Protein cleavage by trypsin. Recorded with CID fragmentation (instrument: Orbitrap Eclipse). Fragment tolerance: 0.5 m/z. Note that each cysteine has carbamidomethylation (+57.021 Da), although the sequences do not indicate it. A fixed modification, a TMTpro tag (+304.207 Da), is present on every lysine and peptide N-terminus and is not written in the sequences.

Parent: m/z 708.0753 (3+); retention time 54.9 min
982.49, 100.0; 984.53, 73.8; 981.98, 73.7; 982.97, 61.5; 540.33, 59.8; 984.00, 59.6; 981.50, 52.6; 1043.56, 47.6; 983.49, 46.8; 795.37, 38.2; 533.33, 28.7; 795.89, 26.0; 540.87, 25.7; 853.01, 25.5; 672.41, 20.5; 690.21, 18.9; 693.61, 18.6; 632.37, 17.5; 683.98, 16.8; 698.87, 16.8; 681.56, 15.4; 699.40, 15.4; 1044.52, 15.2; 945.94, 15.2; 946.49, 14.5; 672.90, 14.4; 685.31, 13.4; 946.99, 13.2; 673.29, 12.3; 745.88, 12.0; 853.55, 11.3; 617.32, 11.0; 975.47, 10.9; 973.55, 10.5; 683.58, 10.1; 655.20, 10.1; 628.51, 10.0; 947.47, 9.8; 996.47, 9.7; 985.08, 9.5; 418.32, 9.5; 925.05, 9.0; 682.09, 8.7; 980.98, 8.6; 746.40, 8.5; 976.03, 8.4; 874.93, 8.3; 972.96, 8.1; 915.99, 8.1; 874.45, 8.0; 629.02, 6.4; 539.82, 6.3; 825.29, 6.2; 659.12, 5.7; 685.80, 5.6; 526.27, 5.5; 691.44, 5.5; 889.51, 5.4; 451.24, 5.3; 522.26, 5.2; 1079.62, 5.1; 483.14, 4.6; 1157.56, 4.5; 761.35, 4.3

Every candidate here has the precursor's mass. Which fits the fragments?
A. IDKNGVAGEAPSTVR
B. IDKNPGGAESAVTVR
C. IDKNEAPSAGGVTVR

B - IDKNPGGAESAVTVR. How many b and y ions match? 13 for A, 20 for B and 15 for C.

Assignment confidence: 0.99
Peak identities: b_1 at 418.32; y_11(2+) at 522.26; b_2 at 533.33; b_4(2+) at 540.33; y_6 at 632.37; b_8-H2O(2+) at 672.41; b_8(2+) at 681.56; b_9(2+) at 745.88; y_7 at 761.35; y_13(2+) at 795.37; b_11(2+) at 825.29; y_14(2+) at 853.01; b_12(2+) at 874.93; y_9 at 889.51; b_13(2+) at 925.05; y_10 at 946.49; y_11 at 1043.56; y_11 isotope at 1044.52; b_4 at 1079.62; y_12 at 1157.56